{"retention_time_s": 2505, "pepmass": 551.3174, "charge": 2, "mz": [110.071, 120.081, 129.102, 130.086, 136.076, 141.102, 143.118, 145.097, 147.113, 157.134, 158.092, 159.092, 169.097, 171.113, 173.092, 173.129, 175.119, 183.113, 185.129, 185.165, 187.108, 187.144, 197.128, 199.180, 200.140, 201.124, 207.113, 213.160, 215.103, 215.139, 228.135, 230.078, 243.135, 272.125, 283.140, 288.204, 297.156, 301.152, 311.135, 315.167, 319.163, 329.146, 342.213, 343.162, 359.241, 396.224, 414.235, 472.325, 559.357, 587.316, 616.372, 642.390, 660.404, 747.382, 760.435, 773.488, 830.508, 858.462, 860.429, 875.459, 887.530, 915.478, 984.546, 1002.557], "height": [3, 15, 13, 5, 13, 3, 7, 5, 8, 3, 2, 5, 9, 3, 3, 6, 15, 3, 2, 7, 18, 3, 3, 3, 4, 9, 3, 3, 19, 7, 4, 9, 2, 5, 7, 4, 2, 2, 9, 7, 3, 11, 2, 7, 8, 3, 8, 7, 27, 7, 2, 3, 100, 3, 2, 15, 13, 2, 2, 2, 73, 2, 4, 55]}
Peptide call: VDGGITSIALR - 0.99
Modified residues: none
Chemical formula: C47H84N14O16
Calculated monoisotopic mass: 1100.6190 Da
Precursor error: +1.2 ppm
Share of listed intensity explained: 74%
Cleavages seen: 10 of 10
Order not shown by the fragments: none
Fragment ions:
143.118  internal GI-CO
157.134  internal IA-CO
158.092  y1-NH3+
171.113  internal GI
173.129  internal SI-CO
175.119  y1+
183.113  internal SI-H2O
185.129  internal IA
187.108  a2+
187.144  internal IT-CO
197.128  internal IT-H2O
201.124  internal SI
215.103  b2+
215.139  internal IT
228.135  internal GGI
230.078  internal DGG
272.125  b3+
288.204  y2+
301.152  a4+
311.135  b4-H2O+
329.146  b4+
342.213  y3-NH3+
343.162  internal DGGI
359.241  y3+
472.325  y4+
559.357  y5+
642.390  y6-H2O+
660.404  y6+
773.488  y7+
830.508  y8+
887.530  y9+
984.546  y10-H2O+
1002.557  y10+

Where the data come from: The peptides result from digestion with trypsin. The measurements were made on Orbitrap Fusion Lumos.